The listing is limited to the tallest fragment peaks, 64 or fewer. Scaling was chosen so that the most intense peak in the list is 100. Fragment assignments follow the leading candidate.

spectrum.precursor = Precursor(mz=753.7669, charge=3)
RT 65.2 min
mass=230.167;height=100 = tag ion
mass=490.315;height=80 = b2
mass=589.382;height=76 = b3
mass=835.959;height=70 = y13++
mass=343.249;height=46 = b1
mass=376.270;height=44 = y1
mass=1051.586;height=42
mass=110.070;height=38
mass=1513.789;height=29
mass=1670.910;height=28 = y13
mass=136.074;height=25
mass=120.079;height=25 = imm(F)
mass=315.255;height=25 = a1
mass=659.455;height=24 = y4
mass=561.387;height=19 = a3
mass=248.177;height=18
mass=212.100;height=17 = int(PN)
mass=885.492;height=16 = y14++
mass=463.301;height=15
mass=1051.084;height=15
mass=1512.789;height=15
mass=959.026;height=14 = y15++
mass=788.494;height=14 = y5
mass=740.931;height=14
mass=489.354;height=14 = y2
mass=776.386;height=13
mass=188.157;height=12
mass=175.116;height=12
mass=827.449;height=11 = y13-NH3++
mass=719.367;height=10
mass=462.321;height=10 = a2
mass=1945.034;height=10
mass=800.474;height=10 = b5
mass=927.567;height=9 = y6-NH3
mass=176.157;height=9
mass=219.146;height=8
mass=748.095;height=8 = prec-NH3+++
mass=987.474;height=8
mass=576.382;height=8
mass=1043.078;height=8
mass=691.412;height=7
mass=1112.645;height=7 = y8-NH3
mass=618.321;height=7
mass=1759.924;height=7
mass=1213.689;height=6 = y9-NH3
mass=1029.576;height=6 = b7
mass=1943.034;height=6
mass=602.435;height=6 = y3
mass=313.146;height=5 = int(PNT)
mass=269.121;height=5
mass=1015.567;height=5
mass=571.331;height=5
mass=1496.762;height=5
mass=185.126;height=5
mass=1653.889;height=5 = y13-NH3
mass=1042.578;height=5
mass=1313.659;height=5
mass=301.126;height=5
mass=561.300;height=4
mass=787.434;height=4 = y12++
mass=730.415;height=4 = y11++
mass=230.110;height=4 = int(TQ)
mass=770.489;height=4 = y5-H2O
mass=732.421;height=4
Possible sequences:
* [+229.1629]-LFVPNTQTGQREGLIK[+229.1629] 0.99
Monoisotopic mass: 2258.3152 Da
Precursor error: -16.1 ppm
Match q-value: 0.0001
Protein's organism: Mus musculus
Measured neutral mass: 2258.279 Da

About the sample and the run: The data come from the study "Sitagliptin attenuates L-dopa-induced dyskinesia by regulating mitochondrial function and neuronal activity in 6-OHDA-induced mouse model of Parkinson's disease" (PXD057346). The sample material stems from Mus musculus. Sample details: run type: fraction series; material: striatum; mixed conditions: vehicle + L-dopa and sitagliptin + L-dopa; fraction: fraction 01. The sample was digested using trypsin. Fragmentation: HCD; instrument: Orbitrap Exploris 240.